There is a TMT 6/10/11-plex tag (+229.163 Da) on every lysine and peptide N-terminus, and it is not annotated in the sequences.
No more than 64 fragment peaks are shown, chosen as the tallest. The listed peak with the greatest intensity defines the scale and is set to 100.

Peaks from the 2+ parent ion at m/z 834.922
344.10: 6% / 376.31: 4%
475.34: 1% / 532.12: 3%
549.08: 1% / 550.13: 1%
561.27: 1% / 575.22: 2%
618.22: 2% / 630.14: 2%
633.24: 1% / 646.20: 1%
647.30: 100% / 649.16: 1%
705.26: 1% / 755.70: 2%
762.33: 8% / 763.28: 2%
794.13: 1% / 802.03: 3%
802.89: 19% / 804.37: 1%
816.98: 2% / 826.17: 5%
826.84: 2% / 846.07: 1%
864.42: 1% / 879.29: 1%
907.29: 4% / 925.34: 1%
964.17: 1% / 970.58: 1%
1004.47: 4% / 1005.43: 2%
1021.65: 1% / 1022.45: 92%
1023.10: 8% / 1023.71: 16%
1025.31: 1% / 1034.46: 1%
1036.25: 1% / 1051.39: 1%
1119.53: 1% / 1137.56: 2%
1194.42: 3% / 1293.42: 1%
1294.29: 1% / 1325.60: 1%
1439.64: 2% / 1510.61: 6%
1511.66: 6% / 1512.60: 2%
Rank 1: NMGDPYGSGGQK [near certain, 99%]
Molecular formula: C65[13C]8H115N17[15N]2O23S
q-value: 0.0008
From protein: Splicing factor, proline- and glutamine-rich (SFPQ, P23246)
Position in protein: 619-630
Organism: Homo sapiens
Measured neutral mass: 1667.829 Da
Cleavage: one end was not made by the enzyme
Order not fixed by the main ion series: P5-Y6, G7-S8, G9-Q11
Annotation: b4 = 647.30 | y8 = 1022.45 | y6 = 762.33 | b1 = 344.10 | y1 = 376.31 | y8-H2O = 1004.47 | y10 = 1194.42 | b3 = 532.12 | y4 = 618.22 | y6 iso1 = 763.28

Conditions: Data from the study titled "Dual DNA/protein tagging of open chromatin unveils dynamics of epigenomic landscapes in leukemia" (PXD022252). Species of origin: Homo sapiens. Conditions of this sample: material: nuclear lysate; extract: streptavidin enrichment of biotin-tagged chromatin proteins. The protease used was trypsin. Mass spectrometer LTQ Orbitrap, fragmentation CID. Fragment tolerance: 0.5 m/z.